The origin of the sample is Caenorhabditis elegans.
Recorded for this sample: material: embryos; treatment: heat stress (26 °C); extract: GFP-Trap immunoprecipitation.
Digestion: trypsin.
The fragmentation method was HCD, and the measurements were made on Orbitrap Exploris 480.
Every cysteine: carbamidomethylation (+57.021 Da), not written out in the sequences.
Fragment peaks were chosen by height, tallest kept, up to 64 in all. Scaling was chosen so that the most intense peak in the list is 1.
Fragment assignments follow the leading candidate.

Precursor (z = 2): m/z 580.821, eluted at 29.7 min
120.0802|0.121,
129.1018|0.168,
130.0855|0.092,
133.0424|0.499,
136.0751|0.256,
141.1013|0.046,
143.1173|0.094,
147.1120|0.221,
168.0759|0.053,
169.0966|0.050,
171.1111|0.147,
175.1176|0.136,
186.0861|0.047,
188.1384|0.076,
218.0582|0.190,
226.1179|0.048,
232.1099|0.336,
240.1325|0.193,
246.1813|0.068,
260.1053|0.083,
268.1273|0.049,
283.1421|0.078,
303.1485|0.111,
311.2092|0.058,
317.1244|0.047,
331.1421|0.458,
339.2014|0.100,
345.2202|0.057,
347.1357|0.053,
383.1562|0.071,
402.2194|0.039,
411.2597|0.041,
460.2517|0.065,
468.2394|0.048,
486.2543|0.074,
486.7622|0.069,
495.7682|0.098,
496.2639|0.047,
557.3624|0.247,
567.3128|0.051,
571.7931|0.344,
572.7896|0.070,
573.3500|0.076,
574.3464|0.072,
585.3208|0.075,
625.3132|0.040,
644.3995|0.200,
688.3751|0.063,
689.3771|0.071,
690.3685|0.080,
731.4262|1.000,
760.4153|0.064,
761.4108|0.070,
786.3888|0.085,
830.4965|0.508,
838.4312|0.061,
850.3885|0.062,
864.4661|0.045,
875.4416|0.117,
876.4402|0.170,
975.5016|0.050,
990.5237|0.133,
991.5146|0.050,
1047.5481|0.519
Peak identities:
129.1018  y1-H2O
130.0855  y1-NH3
133.0424  Imm-C(cam)
143.1173  a2
147.1120  y1
171.1111  b2
218.0582  int(GC)
232.1099  int(CV-CO)
246.1813  y2
260.1053  int(CV)
303.1485  a3
317.1244  int(GCV)
331.1421  b3
347.1357  int(CVS)
411.2597  int(PTLV)
486.7622  y9-H2O^2+
495.7682  y9^2+
557.3624  y5
644.3995  y6
731.4262  y7
830.4965  y8
990.5237  y9
1047.5481  y10
Best match: IGCVSSPTLVK, 0.99
Theoretical neutral mass: 1159.6271 Da
Matched intensity: 61%
Backbone bonds with an ion: 8 of 10
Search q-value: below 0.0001
From protein: Protein-lysine N-methyltransferase M142.8 (M142.8, Q5WRN3)
Measured neutral mass: 1159.627 Da